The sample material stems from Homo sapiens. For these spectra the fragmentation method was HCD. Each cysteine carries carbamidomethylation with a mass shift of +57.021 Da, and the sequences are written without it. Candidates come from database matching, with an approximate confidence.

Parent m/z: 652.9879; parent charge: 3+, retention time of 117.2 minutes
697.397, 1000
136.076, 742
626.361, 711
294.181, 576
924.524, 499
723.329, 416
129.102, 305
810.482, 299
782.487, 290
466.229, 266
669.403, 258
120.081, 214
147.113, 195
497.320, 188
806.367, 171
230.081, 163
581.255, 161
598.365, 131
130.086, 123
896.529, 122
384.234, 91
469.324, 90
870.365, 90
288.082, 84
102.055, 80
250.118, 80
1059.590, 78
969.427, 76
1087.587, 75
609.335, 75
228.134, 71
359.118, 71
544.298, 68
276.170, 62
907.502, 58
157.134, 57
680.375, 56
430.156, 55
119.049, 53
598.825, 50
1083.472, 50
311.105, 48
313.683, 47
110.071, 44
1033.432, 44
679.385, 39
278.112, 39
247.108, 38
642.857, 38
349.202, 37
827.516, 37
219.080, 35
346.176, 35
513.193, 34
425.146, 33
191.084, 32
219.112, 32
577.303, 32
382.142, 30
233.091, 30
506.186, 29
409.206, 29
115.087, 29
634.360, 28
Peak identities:
y1	147.113
y2	294.181
y3	409.206
y4	466.229
y5	581.255
y7	723.329
y8	870.365
y9	1033.432
b3	384.234
b4	497.320
b5	626.361
b5++	313.683
b6	697.397
b6++	349.202
b7	810.482
b8	924.524
b9	1087.587
b9++	544.298
y1-H2O	129.102
y1-NH3	130.086
y2-H2O	276.170
y8-CH4SO	806.367
y9-CH4SO	969.427
y10-CH4SO	1083.472
b5-NH3	609.335
b6-H2O	679.385
b6-NH3	680.375
b8-NH3	907.502
a4	469.324
a5	598.365
a6	669.403
a7	782.487
a8	896.529
a9	1059.590
int M[Oxidation]A-CO	191.084
int M[Oxidation]A	219.080
int LN	228.134
int NY-CO	250.118
int NY	278.112
int DGD	288.082
int YM[Oxidation]	311.105
int ADGD	359.118
int YM[Oxidation]A	382.142
int NYM[Oxidation]	425.146
immonium E	102.055
immonium F	120.081
immonium Y	136.076
Call: RLNLEAINYM[Oxidation]AADGDFK
Estimated confidence: 0.99
Formula: C85H133N23O28S
Calculated mass: 1955.9411 Da
Intensity explained: 91%
Backbone bonds with an ion: 13 of 16
Protein match: Galectin-1 (LGALS1, P09382)
Species: Homo sapiens
Order not shown by the fragments: R1-N3